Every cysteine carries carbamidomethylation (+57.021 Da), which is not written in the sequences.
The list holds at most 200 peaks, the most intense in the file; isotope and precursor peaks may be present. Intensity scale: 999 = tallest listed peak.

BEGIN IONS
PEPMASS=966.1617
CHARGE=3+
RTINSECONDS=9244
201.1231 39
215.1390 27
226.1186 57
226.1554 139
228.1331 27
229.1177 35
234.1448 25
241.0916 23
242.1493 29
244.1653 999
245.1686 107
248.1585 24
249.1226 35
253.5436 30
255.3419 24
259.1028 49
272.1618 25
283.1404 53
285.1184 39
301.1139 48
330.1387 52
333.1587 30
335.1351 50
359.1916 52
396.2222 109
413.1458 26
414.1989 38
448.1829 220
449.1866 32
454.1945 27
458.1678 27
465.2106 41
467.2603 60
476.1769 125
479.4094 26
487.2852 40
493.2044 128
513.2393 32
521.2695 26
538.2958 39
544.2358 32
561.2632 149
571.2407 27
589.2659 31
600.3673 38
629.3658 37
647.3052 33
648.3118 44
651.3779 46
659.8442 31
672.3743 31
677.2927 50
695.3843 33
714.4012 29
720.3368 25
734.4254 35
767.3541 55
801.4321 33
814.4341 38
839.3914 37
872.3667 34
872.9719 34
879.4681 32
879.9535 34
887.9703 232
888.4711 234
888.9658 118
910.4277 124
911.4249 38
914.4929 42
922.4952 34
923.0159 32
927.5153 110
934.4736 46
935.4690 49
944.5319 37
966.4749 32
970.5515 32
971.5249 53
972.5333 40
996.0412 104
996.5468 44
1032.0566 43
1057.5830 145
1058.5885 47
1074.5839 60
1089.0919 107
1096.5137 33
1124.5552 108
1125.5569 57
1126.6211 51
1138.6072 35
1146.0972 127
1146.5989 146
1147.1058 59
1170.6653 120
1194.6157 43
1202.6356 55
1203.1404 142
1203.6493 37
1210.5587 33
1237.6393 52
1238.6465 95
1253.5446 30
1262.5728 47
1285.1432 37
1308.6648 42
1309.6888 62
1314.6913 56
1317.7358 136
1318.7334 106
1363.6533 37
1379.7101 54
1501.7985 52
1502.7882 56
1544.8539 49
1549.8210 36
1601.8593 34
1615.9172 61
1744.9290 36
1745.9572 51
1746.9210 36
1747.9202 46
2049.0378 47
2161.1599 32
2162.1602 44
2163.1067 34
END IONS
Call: ASGNYLDNAFVEANLFLSELQIKDPK
Certainty: 0.99
Modified residues: none | Chemical formula: C131H202N32O42 | Monoisotopic mass: 2895.4654 Da | Share of listed intensity explained: 43% | Cleavages seen: 14 of 25 | Protein match: N-terminal kinase-like protein (NEMVEDRAFT_v1g129166, A7SRT0) | Organism: Nematostella vectensis | Measured neutral mass: 2895.463 Da | Order not shown by the fragments: A1-N4, D7-A9, F10-V11, E12-A13, N14-L15, E19-Q21, P25-K26
Fragment annotation: [(244.17, "y2"), (359.19, "y3"), (487.29, "y4"), (600.37, "y5"), (970.55, "y8"), (1057.58, "y9"), (1170.67, "y10"), (1317.74, "y11"), (1544.85, "y13"), (1744.93, "y15"), (872.97, "y15++"), (996.04, "y17++"), (1146.10, "y20++"), (1202.64, "y21++"), (330.14, "b4"), (493.20, "b5"), (226.16, "y2-H2O"), (476.18, "b5-NH3"), (241.09, "SGN-H2O internal"), (259.10, "SGN internal"), (301.11, "DNA internal"), (335.14, "GNY internal"), (414.20, "LDNA internal"), (448.18, "DNAF internal"), (245.17, "y2 isotope"), (449.19, "DNAF internal isotope"), (996.55, "y17++ isotope"), (1058.59, "y9 isotope"), (1146.60, "y20++ isotope"), (1147.11, "y20++ 2nd isotope"), (1203.14, "y21++ isotope"), (1203.65, "y21++ 2nd isotope"), (1318.73, "y11 isotope")]

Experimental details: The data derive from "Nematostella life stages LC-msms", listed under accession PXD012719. Sample organism: Nematostella vectensis. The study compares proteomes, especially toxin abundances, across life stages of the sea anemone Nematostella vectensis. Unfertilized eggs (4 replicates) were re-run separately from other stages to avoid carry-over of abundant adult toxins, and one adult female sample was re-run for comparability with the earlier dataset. Protease used: trypsin. Instrument: Q Exactive (fragmentation by HCD).